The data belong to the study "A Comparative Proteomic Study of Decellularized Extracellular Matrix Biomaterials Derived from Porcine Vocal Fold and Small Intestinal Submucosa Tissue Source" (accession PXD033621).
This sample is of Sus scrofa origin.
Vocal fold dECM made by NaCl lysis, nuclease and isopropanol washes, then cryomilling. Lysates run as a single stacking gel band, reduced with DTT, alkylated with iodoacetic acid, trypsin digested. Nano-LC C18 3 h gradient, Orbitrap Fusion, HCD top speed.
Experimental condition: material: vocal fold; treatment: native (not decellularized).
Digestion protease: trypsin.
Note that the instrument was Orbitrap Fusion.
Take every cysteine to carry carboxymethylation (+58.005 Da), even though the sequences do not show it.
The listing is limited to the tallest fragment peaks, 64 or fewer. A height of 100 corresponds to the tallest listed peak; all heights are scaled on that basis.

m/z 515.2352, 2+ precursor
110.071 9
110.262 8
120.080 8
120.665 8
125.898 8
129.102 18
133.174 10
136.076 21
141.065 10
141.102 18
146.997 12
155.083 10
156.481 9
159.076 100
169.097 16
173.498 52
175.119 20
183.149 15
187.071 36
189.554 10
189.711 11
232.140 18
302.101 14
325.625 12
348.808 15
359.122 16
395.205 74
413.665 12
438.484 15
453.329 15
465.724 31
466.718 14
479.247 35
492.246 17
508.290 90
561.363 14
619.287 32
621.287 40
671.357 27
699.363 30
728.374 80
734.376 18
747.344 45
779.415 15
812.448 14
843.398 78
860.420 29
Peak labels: y(1) +R (175.119), y(2) +G (232.140), y(3) +Y (395.205), y(4) +I (508.290), y(5) +Y (671.357), y(6) +G (728.374), y(7) +D (843.398), b(2) +DA (187.071), b(3) +D (302.101), b(4) +G (359.122), a(2) (159.076), Y immonium (136.076)
Putative peptide: DADGYIYGR (prob. 0.99)
Theoretical neutral mass: 1028.4563 Da | Error: -0.5 ppm | Matched intensity: 47% | Bond coverage: 7 of 8 | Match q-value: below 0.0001 | Precursor neutral mass: 1028.456 Da | Residues the ladder does not order: D1-A2